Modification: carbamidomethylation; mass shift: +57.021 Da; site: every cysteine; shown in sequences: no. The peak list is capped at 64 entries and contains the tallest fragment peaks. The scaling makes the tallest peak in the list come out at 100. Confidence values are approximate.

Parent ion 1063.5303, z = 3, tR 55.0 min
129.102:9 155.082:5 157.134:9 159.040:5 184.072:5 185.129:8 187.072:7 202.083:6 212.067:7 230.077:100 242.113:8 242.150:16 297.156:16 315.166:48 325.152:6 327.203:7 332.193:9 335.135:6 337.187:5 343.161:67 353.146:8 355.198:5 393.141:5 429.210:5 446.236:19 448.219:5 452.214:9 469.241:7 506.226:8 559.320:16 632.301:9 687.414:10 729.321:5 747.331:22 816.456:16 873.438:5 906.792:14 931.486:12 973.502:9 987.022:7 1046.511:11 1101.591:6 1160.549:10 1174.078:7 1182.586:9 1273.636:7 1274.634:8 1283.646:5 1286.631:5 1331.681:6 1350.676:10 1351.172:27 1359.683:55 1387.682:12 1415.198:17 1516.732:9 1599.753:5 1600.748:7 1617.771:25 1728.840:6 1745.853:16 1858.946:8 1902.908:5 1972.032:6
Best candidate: (carb)-DAIQPGSINYDLLKTENLNDDEKLNNAK
Estimated probability: 99%
PTMs: carbamylation on the N-terminus | Precursor error: +1.8 ppm | Explained intensity: 82% | Cleavages seen: 20 of 27 | Taxon: Homo sapiens | Measured neutral mass: 3187.569 Da
Fragment ions:
m/z 230.077: b2
m/z 343.161: b3
m/z 1359.683: y24++
m/z 315.166: a3
m/z 1351.172: y24-NH3++
m/z 1617.771: y14
m/z 446.236: y4
m/z 1415.198: y25-NH3++
m/z 1745.853: y15
m/z 242.150: IQ internal
m/z 559.320: y5
m/z 816.456: y7
m/z 931.486: y8
m/z 1387.682: y12
m/z 1046.511: y9
m/z 1160.549: y10
m/z 687.414: y6
m/z 1350.676: y24-H2O++
m/z 1182.586: y20++
m/z 632.301: PGSINY internal
m/z 1516.732: y13
m/z 129.102: y1-H2O
m/z 332.193: y3
m/z 157.134: AI-CO internal
m/z 1858.946: y16
m/z 185.129: AI internal
m/z 506.226: INYD internal
m/z 1274.634: y11 13C
m/z 242.113: PGS internal
m/z 1600.748: y14-NH3
m/z 1174.078: y20-NH3++
m/z 1273.636: y11
m/z 469.241: PGSIN internal
m/z 212.067: b2-H2O
m/z 202.083: a2
m/z 1728.840: y15-NH3
m/z 1972.032: y17
m/z 325.152: b3-H2O
m/z 393.141: NYD internal
m/z 873.438: y15++
m/z 355.198: PGSI internal
m/z 1599.753: y14-H2O
m/z 159.040: b1
m/z 429.210: y4-NH3
m/z 155.082: PG internal

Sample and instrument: Sample species: Homo sapiens. Experimental condition: clinical group: histologically normal; time: adult; material: natural killer cells; extract: basic reversed-phase peptide fractionation; method: basic reversed-phase fractionation, LTQ Orbitrap Elite; fraction: 12. Fragmentation method: HCD.